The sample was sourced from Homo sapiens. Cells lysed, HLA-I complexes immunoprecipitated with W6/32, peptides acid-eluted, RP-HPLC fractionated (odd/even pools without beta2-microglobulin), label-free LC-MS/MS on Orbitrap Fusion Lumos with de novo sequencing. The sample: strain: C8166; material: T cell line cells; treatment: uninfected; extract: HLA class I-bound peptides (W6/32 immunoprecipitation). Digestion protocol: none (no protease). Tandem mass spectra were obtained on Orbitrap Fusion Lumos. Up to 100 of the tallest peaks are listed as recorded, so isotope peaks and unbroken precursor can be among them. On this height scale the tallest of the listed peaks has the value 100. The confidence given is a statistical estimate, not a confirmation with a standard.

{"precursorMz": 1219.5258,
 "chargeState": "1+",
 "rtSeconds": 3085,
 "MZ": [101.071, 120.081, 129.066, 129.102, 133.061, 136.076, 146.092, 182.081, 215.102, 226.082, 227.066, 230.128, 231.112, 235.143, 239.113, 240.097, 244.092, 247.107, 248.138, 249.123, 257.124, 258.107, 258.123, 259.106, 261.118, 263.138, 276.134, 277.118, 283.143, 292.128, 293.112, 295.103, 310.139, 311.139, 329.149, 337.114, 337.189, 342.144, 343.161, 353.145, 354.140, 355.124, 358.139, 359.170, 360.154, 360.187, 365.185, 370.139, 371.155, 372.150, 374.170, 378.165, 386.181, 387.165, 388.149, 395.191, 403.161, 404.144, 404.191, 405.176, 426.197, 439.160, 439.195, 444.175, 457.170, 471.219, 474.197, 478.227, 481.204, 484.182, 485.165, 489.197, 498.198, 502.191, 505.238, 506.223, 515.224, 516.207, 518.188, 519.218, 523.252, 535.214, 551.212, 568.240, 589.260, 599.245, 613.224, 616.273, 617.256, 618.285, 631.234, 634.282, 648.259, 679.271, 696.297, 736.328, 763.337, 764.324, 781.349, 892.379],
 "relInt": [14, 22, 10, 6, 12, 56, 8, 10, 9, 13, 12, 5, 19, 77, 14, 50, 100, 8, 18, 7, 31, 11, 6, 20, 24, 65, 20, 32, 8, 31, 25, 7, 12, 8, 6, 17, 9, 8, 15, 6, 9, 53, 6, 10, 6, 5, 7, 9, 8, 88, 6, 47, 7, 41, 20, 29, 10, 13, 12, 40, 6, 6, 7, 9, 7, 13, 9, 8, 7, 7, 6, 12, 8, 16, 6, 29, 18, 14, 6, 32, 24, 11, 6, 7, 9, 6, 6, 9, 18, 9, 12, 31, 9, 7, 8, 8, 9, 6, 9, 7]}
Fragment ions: y1 +Y = 182.081; y2 +Q = 310.139; b2 +YV = 263.138; b3 +D = 378.165; b4 +Q = 506.223; b5 +Q = 634.282; b6 +F = 781.349; y2-18 = 292.128; y4-18 = 568.240; y5-18 = 696.297; b4-17 = 489.197; b5-18 = 616.273; b5-17 = 617.256; b6-18 = 763.337; b6-17 = 764.324; b7-18 = 892.379; a2 = 235.143; a4 = 478.227; int VDQ = 343.161; int DQQ = 372.150; int QFE-18 = 387.165; int QQF = 404.191; int QFE = 405.176; int VDQQ = 471.219; int DQQF = 519.218; imm(Q) = 101.071; imm(F) = 120.081; imm(Y) = 136.076
Peptide call: YVDQQFEQY
Posterior probability: 0.99
Error: -0.7 ppm; Intensity explained: 43%; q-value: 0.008; Taxon: Homo sapiens